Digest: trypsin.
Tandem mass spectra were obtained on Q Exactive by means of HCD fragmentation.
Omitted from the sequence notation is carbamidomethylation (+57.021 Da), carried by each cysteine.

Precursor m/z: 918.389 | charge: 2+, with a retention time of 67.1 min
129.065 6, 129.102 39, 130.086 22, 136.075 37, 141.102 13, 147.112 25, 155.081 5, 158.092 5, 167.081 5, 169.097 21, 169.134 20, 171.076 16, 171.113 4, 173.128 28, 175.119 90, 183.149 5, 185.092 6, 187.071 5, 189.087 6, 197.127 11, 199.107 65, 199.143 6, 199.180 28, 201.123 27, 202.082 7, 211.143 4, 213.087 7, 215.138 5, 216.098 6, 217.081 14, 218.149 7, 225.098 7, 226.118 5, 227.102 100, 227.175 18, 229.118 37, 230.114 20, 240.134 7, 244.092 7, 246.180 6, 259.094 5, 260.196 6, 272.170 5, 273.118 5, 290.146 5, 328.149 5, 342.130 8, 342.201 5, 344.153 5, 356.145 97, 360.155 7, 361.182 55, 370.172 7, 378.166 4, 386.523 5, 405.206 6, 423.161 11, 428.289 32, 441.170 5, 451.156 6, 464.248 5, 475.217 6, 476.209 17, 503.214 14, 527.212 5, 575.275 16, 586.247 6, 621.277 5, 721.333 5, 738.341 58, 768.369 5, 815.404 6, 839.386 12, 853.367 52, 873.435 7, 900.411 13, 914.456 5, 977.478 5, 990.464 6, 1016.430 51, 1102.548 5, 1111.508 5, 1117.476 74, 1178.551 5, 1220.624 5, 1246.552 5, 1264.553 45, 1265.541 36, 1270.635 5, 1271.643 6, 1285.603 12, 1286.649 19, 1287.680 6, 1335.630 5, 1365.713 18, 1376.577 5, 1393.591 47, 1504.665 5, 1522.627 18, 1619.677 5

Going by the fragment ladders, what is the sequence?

Precursor neutral mass is 1834.763 Da (m/z 918.389, charge state 2+).

Start at 19.018 (water plus a proton) and follow the y series from the C-terminus:
y1 175.119: +156.101 = R
y2 290.146: +115.027 = D
y3 361.182: +71.036 = A
y4 476.209: +115.027 = D
y5 575.275: +99.066 = V
y6 738.341: +163.066 = Y
y7 853.367: +115.026 = D
y8 1016.430: +163.063 = Y
y9 1117.476: +101.046 = T
y10 1264.553: +147.077 = F
y11 1393.591: +129.038 = E
y12 1522.627: +129.036 = E
y13 1619.677: +97.050 = P
From: last y ion; to: whole peptide (MH+); difference: 216.09 = a gap consistent with D + T, or E + S

Sequence with mass gaps: {216.09}PEEFTYDYVDADR.

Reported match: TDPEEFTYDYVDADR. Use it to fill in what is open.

216.09 = TD (calculated 216.075)
Its calculated mass is 1834.753 Da, and the precursor gives 1834.763.

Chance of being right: 0.90
Peak identities: 136.08 imm Y; 158.09 y1-NH3; 175.12 y1; 189.09 a2; 217.08 b2; 273.12 y2-NH3; 290.15 y2; 342.13 DPE internal; 344.15 y3-NH3; 356.15 PEE internal; 360.16 EFT-H2O internal; 361.18 y3; 378.17 EFT internal; 476.21 y4; 503.21 PEEF internal; 527.21 FTYD internal; 575.28 y5; 738.34 y6; 853.37 y7; 1016.43 y8; 1117.48 y9; 1264.55 y10; 1393.59 y11; 1522.63 y12; 1619.68 y13